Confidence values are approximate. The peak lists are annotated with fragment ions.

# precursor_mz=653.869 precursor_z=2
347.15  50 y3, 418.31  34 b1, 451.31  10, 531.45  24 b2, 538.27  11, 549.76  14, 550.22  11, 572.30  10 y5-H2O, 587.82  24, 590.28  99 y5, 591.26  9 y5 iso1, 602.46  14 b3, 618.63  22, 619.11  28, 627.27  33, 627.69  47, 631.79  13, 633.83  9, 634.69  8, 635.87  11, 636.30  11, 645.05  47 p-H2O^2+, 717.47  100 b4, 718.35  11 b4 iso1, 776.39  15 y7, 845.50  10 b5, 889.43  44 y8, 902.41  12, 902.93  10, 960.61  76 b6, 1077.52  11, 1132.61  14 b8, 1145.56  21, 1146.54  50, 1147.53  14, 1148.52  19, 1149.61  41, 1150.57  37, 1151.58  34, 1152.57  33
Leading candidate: [+304.2071]-LLADQDTAR (99%)
Modified residues: a TMTpro tag on the N-terminus
Chemical formula: C49[13C]7H96N14[15N]2O19
Theoretical neutral mass: 1305.7213 Da
Intensity explained: 51%
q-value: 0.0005
Source protein: Ascorbate-specific PTS system EIIA component (KY5_0277c, A0A291Q1B6)
Species: Streptomyces formicae

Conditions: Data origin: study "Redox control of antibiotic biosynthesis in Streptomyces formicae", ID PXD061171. The sample analysed here came from Streptomyces formicae. Recorded for this sample: material: whole-cell biomass; medium: SFM agar; time: 5 days growth. Peptides were generated by digestion with trypsin. The measurements used Orbitrap Eclipse as the mass spectrometer and CID for fragmentation. Expect fragment mass errors of up to 0.5 m/z.